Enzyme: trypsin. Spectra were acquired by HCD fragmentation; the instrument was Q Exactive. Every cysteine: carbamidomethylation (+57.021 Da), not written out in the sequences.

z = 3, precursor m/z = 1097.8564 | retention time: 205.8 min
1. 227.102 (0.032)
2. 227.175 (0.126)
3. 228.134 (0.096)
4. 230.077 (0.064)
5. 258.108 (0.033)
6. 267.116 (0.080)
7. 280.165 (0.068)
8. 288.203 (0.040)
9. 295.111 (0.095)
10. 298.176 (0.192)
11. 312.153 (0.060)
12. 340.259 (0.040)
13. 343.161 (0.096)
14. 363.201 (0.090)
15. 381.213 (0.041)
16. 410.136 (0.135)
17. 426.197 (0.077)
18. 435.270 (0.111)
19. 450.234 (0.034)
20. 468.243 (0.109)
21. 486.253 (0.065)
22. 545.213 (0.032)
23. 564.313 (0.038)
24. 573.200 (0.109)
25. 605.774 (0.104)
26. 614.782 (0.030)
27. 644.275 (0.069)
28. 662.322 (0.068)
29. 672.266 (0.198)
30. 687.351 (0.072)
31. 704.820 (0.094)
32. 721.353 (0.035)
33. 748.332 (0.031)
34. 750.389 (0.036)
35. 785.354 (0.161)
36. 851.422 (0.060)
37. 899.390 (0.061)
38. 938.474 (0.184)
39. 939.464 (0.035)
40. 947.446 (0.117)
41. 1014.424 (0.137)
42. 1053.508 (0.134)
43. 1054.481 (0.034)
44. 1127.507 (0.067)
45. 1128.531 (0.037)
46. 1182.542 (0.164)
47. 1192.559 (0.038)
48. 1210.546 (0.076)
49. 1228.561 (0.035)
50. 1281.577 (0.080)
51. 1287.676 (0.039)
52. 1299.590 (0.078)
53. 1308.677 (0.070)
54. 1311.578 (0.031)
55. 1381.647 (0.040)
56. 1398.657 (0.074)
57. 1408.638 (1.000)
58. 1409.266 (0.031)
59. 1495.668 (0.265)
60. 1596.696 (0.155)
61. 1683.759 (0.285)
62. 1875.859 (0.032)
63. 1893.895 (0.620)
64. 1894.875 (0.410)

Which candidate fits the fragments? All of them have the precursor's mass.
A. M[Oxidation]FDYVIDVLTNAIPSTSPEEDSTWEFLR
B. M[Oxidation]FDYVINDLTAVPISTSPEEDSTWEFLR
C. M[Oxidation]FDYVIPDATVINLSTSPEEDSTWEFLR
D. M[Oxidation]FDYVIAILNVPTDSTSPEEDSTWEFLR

B - M[Oxidation]FDYVINDLTAVPISTSPEEDSTWEFLR.

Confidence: 0.99
Interpreted peaks:
  227.102 int. PE
  228.134 int. IN
  230.077 int. ND
  267.116 a2
  280.165 int. PIS-H2O
  288.203 y2
  295.111 b2
  298.176 int. PIS
  343.161 int. IND
  410.136 b3
  435.270 y3
  486.253 int. PISTS
  564.313 y4
  573.200 b4
  644.275 a5
  672.266 b5
  704.820 y11^2+
  721.353 b6-CH4SO
  748.332 y12^2+
  750.389 y5
  785.354 b6
  899.390 b7
  938.474 y7
  947.446 y16^2+
  1014.424 b8
  1053.508 y8
  1127.507 b9
  1182.542 y9
  1210.546 b10-H2O
  1228.561 b10
  1281.577 b11-H2O
  1299.590 b11
  1311.578 y10
  1381.647 b12-NH3
  1398.657 b12
  1408.638 y11
  1495.668 y12
  1596.696 y13
  1683.759 y14
  1875.859 y16-H2O
  1893.895 y16